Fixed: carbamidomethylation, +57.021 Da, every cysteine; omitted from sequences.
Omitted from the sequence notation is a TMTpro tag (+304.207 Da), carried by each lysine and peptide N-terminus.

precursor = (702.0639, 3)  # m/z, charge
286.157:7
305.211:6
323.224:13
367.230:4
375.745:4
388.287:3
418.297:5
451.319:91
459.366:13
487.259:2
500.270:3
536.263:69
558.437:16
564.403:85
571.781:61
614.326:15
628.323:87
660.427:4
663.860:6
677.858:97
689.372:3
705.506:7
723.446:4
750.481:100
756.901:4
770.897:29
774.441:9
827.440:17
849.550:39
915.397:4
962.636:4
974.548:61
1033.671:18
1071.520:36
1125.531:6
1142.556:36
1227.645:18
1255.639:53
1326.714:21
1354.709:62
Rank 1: RMNYSDAIVWLK
Confidence: firm, 99%
Next best: none
Chemical formula: C84[13C]14H156N20[15N]4O24S; Explained intensity: 84%; Backbone bonds with an ion: 6 of 11; Species: Homo sapiens; Neutral mass: 2103.170 Da; Residues whose order the peaks leave open: R1-D6
Fragment assignments:
286.157:7 (n/a)
305.211:6 (n/a)
323.224:13 (n/a)
367.230:4 (y3-NH3++)
375.745:4 (y3++)
388.287:3 (n/a)
418.297:5 (n/a)
451.319:91 (y1)
459.366:13 (n/a)
487.259:2 (n/a)
500.270:3 (n/a)
536.263:69 (b6++)
558.437:16 (n/a)
564.403:85 (y2)
571.781:61 (b7++)
614.326:15 (n/a)
628.323:87 (b8++)
660.427:4 (n/a)
663.860:6 (n/a)
677.858:97 (b9++)
689.372:3 (b3-NH3)
705.506:7 (n/a)
723.446:4 (n/a)
750.481:100 (y3)
756.901:4 (n/a)
770.897:29 (b10++)
774.441:9 (n/a)
827.440:17 (b11++)
849.550:39 (y4)
915.397:4 (n/a)
962.636:4 (y5)
974.548:61 (n/a)
1033.671:18 (y6)
1071.520:36 (b6)
1125.531:6 (b7-NH3)
1142.556:36 (b7)
1227.645:18 (a8)
1255.639:53 (b8)
1326.714:21 (a9)
1354.709:62 (b9)

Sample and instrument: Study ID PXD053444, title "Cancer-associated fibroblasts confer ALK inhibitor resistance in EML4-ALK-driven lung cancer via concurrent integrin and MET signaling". The sample originates from Homo sapiens. The sample: run type: fraction series; extract: whole proteome (no phospho-enrichment); tmt channels: vehicle (DMSO) or ALK inhibitor (AL1), monoculture or coculture with fibroblasts, 4 replicates each; fraction: 01. Digested with trypsin. What were the spectra measured on? Q Exactive.